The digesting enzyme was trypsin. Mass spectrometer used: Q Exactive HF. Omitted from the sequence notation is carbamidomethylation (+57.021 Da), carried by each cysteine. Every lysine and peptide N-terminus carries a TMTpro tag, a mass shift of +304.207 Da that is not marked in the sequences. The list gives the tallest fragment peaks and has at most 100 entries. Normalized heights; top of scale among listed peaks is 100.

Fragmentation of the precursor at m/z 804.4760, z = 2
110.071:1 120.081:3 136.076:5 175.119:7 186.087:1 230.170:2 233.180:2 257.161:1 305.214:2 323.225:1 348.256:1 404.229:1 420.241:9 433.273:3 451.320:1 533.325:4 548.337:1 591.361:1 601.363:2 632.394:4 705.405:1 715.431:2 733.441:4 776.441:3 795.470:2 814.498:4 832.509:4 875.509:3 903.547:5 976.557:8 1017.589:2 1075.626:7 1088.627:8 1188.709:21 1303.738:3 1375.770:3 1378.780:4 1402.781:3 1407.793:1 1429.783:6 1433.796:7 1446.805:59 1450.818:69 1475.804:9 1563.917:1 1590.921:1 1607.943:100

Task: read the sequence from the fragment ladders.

The precursor at m/z 804.4760 with charge 2+ has a neutral mass of 1606.937 Da.

Reading the y ions from the C-terminus, with water plus a proton (19.018) as the start:
y1 175.119: +156.101 = R
y ion 591.361: +416.242 = an unresolved gap
y ion 705.405: +114.044 = N
y ion 776.441: +71.036 = A
y ion 875.509: +99.068 = V
y ion 976.557: +101.048 = T
y ion 1075.626: +99.069 = V
y ion 1188.709: +113.083 = L/I
How far from the last y ion to MH+? 419.24 = D with the terminal +304.21

b ladder, read from the N-terminal end, beginning with a proton (1.007):
b1 420.241: +419.234 = D with the terminal +304.21
b2 533.325: +113.084 = L/I
b3 632.394: +99.069 = V
b4 733.441: +101.047 = T
b5 832.509: +99.068 = V
b6 903.547: +71.038 = A
b7 1017.589: +114.042 = N
b8 1088.627: +71.038 = A

Joining the ladders at b 1088.627 and y 175.119: 345.21 = an unresolved gap

Partial sequence: DLVTVANA[345.21]R. I and L are not distinguished.

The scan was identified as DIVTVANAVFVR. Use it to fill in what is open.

345.21: VFV, 345.205 by calculation
Its calculated mass is 1606.937 Da, and the precursor gives 1606.937.

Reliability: secure
Ion assignments: immonium F at 120.081 | y1 at 175.119 | y2-NH3 at 257.161 | cleaved tag at 305.214 | y3-NH3 at 404.229 | b1 at 420.241 | b2 at 533.325 | y5 at 591.361 | b3 at 632.394 | y6 at 705.405 | b4-H2O at 715.431 | b4 at 733.441 | y7 at 776.441 | parent-H2O(2+) at 795.470 | b5-H2O at 814.498 | b5 at 832.509 | y8 at 875.509 | b6 at 903.547 | y9 at 976.557 | b7 at 1017.589 | y10 at 1075.626 | b8 at 1088.627 | y11 at 1188.709 | parent at 1607.943